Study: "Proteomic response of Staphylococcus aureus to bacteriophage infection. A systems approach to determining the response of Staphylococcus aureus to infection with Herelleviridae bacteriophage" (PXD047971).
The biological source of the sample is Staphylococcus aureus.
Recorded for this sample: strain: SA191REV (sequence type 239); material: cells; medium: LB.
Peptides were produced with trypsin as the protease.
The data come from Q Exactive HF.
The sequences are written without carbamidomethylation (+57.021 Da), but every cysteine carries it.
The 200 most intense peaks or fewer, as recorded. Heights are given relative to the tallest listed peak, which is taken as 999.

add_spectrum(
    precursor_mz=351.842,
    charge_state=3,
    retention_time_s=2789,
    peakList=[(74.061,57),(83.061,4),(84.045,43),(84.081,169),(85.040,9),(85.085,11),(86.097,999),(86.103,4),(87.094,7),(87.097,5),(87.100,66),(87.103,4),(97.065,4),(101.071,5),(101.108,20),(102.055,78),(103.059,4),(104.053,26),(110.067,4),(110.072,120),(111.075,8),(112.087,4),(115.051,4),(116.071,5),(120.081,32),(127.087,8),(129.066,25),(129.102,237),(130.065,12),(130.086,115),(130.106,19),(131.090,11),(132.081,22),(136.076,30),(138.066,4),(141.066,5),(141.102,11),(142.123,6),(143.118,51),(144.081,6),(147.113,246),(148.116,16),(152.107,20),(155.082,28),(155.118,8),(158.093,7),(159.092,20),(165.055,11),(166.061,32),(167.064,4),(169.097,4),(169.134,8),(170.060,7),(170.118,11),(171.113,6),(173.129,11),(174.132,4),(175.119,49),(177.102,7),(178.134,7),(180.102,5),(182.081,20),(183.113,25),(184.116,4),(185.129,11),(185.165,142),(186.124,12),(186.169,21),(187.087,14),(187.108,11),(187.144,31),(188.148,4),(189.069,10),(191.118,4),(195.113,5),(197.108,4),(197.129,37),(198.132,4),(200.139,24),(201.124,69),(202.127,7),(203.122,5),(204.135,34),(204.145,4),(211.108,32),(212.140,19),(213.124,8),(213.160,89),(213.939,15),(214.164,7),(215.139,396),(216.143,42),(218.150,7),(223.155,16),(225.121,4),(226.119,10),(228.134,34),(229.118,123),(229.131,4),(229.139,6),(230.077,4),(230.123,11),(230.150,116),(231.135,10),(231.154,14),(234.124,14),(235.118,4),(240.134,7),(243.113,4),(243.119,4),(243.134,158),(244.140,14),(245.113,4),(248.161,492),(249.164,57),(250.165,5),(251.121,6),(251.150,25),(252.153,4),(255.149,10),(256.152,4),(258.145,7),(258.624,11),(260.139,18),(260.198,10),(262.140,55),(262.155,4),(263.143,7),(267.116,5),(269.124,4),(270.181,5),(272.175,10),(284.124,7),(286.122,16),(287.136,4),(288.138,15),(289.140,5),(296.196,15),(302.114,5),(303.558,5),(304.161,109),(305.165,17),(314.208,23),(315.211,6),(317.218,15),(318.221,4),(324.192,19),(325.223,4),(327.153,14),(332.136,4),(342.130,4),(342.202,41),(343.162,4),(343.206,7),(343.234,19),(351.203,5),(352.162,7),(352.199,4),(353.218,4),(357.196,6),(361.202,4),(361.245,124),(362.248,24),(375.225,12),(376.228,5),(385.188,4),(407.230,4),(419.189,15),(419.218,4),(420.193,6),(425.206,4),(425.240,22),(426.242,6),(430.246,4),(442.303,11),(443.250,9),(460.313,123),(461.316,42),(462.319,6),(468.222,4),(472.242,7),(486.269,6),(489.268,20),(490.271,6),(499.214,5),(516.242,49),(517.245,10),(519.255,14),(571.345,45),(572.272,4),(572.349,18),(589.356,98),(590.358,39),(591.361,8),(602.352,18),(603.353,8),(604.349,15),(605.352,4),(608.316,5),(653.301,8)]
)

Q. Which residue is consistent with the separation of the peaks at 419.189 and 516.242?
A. The residue matching the gap of 97.053 is proline (P), residue mass 97.053.

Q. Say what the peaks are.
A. a1 74.06; immonium E-H2O 84.05; immonium L/I 86.10; immonium E 102.06; immonium E+i 103.06; immonium H 110.07; immonium H+i 111.08; immonium R-NH3 112.09; y1-NH3 158.09; immonium W 159.09; y1 175.12; y4²⁺ 258.62; a2 260.14; y2-NH3 287.14; b2 288.14; b2+i 289.14; y2 304.16; y2+i 305.17; y5²⁺ 327.15; PDE internal 342.13; y3 419.19; y3+i 420.19; y7-NH3²⁺ 468.22; y4-NH3 499.21; y4 516.24; y4+i 517.25; y5 653.30

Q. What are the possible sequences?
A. TWIHPDER
Conf.: very strong

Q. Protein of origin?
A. 2-succinyl-5-enolpyruvyl-6-hydroxy-3-cyclohexene-1-carboxylate synthase (menD, Q99V50), residues 50 to 57.

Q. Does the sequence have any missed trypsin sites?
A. No.